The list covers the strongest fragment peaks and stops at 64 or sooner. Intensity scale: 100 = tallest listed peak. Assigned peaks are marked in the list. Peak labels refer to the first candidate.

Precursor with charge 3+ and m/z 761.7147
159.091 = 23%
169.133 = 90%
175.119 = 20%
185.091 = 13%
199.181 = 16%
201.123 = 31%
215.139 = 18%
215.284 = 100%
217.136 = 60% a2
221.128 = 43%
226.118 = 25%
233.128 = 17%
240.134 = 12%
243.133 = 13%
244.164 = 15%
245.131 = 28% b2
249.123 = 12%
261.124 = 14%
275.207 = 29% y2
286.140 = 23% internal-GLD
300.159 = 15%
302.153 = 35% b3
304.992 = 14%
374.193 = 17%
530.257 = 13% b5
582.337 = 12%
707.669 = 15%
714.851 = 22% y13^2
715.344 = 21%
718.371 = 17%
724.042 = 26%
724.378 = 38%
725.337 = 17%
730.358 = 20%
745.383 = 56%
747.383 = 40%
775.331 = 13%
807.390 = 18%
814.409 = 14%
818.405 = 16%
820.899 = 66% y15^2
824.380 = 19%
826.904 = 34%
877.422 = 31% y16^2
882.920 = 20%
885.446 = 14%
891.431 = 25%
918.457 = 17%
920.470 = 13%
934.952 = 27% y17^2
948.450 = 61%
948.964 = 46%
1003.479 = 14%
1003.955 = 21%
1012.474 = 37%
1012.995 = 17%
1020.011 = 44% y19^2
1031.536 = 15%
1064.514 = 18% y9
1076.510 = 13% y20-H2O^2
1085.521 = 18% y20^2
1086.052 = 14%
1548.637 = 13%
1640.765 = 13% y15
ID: IMGLDLPDGGHLTHGFMTDKK [90%]
Modifications: none
Monoisotopic mass: 2282.1188 Da
Precursor mass error: +1.5 ppm
Matched intensity: 27%
Bonds covered: 9 of 20
Order taken from the database: P7-D8, G9-L12, T13-D19

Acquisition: Enzyme: trypsin. Setup: Q Exactive HF-X, HCD.